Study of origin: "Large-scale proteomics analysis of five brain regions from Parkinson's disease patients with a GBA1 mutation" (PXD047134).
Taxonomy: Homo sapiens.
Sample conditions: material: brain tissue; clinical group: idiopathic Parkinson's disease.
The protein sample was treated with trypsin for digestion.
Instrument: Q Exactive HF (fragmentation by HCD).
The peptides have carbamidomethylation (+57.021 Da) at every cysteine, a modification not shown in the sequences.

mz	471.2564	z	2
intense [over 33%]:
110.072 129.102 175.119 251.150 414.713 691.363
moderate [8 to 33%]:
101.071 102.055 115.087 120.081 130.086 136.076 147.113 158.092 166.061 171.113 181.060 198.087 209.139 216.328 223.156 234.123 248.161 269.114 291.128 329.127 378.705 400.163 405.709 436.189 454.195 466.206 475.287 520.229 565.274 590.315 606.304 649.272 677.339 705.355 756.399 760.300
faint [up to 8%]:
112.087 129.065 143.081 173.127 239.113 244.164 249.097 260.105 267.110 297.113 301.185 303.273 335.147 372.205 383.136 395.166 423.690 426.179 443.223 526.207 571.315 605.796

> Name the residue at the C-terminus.
Lysine, symbol K.

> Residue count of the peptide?
Number of residues: 8.

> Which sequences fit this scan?
IHTDVQTK
Chance of being right: 99%

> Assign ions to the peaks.
147.113 = y1, 248.161 = y2, 475.287 = y4, 590.315 = y5, 691.363 = y6, 414.713 = y7++, 251.150 = b2, 129.102 = y1-H2O, 130.086 = y1-NH3, 405.709 = y7-H2O++, 223.156 = a2, 101.071 = imm(Q), 110.072 = imm(H)

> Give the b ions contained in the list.
b2.

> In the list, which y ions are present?
y1, y2, y4, y5, y6 and y7.